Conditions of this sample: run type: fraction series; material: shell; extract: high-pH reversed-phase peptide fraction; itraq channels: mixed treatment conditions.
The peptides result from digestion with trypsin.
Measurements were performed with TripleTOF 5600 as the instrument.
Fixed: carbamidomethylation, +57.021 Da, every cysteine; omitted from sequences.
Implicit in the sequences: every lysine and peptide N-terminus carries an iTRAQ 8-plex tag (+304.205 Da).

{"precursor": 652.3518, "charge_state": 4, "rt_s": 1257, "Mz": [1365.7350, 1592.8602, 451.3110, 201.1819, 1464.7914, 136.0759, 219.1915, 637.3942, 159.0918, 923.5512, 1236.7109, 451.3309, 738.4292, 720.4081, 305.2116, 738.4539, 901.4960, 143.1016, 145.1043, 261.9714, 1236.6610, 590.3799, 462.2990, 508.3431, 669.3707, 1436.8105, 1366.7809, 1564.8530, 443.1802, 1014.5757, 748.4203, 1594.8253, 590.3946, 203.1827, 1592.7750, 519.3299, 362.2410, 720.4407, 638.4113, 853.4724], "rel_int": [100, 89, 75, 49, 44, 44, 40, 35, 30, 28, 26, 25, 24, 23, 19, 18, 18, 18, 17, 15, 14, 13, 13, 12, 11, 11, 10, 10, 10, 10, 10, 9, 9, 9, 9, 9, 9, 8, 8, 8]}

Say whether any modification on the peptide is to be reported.
No, there is none to report.

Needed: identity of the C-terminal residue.
Lysine (K)

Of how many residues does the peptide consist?
14 amino acid residues.

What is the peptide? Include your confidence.
* GKEPSEEVQIYTWK	very high

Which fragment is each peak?
136.0759 is imm. Y | 159.0918 is imm. W | 305.2116 is whole tag | 362.2410 is b1 | 443.1802 is internal-EPSE | 451.3110 is y1 | 462.2990 is b3++ | 637.3942 is y2 | 720.4407 is y3-H2O | 738.4539 is y3 | 853.4724 is b10++ | 901.4960 is y4 | 923.5512 is b3 | 1014.5757 is y5 | 1236.7109 is b6 | 1365.7350 is b7 | 1436.8105 is a8 | 1464.7914 is b8 | 1564.8530 is a9 | 1592.8602 is b9

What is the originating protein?
18 kDa Sin3-associated polypeptide (Ahy_A02g005260, A0A445E6G7), residues 64 to 77.

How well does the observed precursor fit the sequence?
Expected m/z 652.3703; deviation -28.3 ppm.

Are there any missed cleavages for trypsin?
The sequence shows 1: after K2.

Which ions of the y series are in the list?
y1, y2, y3, y4 and y5.